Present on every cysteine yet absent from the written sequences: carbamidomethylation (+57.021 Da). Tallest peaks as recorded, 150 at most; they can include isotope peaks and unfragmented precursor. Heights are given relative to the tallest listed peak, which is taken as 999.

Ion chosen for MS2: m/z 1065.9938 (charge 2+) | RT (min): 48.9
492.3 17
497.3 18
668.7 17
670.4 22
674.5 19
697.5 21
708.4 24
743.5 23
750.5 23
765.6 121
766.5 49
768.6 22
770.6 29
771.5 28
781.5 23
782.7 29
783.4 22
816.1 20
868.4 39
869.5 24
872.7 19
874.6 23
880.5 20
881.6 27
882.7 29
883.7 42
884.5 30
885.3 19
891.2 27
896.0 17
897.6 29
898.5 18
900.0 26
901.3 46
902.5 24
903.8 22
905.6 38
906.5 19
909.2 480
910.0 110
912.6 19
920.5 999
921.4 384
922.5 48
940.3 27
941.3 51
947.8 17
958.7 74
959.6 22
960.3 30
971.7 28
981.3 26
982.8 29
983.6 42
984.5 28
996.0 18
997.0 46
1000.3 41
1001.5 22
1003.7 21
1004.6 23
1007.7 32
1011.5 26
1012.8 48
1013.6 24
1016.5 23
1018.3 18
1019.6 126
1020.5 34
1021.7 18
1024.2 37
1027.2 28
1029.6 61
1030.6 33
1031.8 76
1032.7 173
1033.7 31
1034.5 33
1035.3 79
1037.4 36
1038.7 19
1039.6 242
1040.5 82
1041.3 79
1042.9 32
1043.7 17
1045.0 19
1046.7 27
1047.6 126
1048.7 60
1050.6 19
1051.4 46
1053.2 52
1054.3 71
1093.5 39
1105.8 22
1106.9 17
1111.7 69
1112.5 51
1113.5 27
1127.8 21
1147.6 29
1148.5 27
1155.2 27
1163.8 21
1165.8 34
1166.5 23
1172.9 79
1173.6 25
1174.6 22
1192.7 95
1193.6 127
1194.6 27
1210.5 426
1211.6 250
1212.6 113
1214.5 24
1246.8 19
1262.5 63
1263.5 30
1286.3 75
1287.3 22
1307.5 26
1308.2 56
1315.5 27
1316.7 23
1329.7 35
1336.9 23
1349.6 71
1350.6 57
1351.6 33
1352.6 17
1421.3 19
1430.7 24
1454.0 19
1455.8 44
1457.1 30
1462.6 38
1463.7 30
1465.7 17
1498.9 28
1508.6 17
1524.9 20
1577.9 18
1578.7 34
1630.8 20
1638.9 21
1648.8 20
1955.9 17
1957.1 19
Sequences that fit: {"VDVPAADLSDQVPDTDSETR at M+1": "80%", "VDVPAADLSDQ(+0.98)VPDTDSETR": "10%"}
A deamidated peptide is hard to tell from a heavier isotope of the unmodified one.
Measured neutral mass: 2129.973 Da (M+1 peak)
Explained peaks (top candidate):
- y4, 492.3
- y6, 708.4
- b8, 781.5
- b9, 868.4
- b9 iso1, 869.5
- y17 2+, 909.2
- y8, 920.5
- y8 iso1, 921.4
- b10, 983.6
- b10 iso1, 984.5
- y9, 1019.6
- y9 iso1, 1020.5
- b11-H2O, 1093.5
- b11, 1111.7
- b11 iso1, 1112.5
- y10, 1147.6
- b12-H2O, 1192.7
- b12-NH3, 1193.6
- b12-NH3 iso1, 1194.6
- b12, 1210.5
- b12 iso1, 1211.6
- y12, 1349.6
- y12 iso1, 1350.6
- b16, 1638.9

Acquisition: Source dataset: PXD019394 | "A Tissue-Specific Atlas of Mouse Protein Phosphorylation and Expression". The sample is from Mus musculus. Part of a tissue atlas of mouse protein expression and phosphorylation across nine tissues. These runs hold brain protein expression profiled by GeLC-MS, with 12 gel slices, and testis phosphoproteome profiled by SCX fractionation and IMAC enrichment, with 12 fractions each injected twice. Recorded for this sample: run type: fraction series; material: brain; extract: whole proteome, in-gel tryptic digest; fraction: 5. Protease used: trypsin. Setup: LTQ Orbitrap, CID. The fragment scans are low resolution (about ±0.5 m/z).